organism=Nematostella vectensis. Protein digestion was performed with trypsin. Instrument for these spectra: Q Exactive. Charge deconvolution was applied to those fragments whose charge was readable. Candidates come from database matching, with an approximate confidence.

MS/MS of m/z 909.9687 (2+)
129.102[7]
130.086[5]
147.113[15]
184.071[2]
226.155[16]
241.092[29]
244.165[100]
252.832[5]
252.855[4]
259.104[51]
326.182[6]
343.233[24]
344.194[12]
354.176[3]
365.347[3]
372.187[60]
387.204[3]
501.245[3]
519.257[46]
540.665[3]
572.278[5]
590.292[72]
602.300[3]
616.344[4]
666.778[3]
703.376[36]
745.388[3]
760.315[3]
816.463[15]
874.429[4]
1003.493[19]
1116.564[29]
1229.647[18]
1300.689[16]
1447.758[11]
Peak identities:
mz,ion
147.113,y1 +K
244.165,y2 +P
343.233,y3 +V
616.344,y5 +C[Carbamidomethyl]I
745.388,y6 +E
874.429,y7 +E
1116.564,y9 +LE
1229.647,y10 +I
1300.689,y11 +A
1447.758,y12 +F
259.104,b3 +[Carbamyl]-GTG
372.187,b4 +I
519.257,b5 +F
590.292,b6 +A
703.376,b7 +I
816.463,b8 +L
129.102,y1-H2O
130.086,y1-NH3
226.155,y2-H2O
184.071,b2-H2O
241.092,b3-H2O
354.176,b4-H2O
501.245,b5-H2O
572.278,b6-H2O
344.194,a4
ID: [Carbamyl]-GTGIFAILEEEC[Carbamidomethyl]IVPK (90%)
PTMs: carbamylation on the N-terminus and carbamidomethylation on C12; Error: -0.3 ppm; Matched intensity: 92%; Protein match: Myosin motor domain-containing protein (NEMVEDRAFT_v1g4553, A7RUF9); Species: Nematostella vectensis; Order not shown by the fragments: G1-G3, C12-I13